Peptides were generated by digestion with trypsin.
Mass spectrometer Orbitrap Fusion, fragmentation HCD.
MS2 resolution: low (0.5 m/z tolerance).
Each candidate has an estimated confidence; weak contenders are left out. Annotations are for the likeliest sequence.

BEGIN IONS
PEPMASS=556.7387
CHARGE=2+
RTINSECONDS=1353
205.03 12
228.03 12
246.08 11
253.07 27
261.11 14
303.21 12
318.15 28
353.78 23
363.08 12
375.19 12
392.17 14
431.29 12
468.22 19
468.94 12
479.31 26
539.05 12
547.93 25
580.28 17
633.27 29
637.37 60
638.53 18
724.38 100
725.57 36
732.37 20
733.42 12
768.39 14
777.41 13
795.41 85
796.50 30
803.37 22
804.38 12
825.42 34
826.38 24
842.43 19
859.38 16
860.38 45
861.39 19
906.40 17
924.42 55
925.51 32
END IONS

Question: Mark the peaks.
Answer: 392.17 is y3, 479.31 is y4, 580.28 is y5, 637.37 is y6, 724.38 is y7, 795.41 is y8, 924.42 is y9, 318.15 is b3, 375.19 is y3-NH3, 777.41 is y8-H2O, 906.40 is y9-H2O, 547.93 is p-H2O++, 638.53 is y6 isotope, 725.57 is y7 isotope, 796.50 is y8 isotope, 925.51 is y9 isotope

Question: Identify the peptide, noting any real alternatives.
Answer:
1. GMEASGTSNMK (confidence 0.99)

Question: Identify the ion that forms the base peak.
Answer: m/z 724.38 is y7: the last 7 residues (SGTSNMK), charge 1+.